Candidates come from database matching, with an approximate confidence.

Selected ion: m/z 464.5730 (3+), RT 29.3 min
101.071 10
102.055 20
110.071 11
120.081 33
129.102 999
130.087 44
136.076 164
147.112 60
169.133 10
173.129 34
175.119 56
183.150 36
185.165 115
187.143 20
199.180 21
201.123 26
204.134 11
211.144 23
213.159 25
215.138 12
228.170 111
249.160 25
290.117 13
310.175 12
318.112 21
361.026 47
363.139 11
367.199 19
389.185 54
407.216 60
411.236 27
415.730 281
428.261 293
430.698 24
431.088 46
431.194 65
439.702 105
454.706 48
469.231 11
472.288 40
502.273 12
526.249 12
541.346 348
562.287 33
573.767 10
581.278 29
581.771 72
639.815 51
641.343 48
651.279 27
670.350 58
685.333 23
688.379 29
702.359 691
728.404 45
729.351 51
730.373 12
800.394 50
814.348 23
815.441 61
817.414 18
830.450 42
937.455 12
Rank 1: LVQNHAGGTFGYK, 50%; else IVQNHAGGTFGYK, 50%
Measured neutral mass: 1390.697 Da
What each peak is (best match): 129.102 y1-H2O+; 702.359 b7-H2O+; 136.076 imm(Y); 185.165 a2+; 581.771 y11-NH3++; 147.112 y1+; 639.815 y12++; 729.351 y7+; 800.394 y8+; 130.087 y1-NH3+; 120.081 imm(F); 581.278 y11-H2O++; 213.159 b2+; 367.199 y3+; 310.175 y2+; 526.249 y10++; 937.455 y9+; 110.071 imm(H); 469.231 y9++; 101.071 imm(Q)

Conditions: Digestion: trypsin.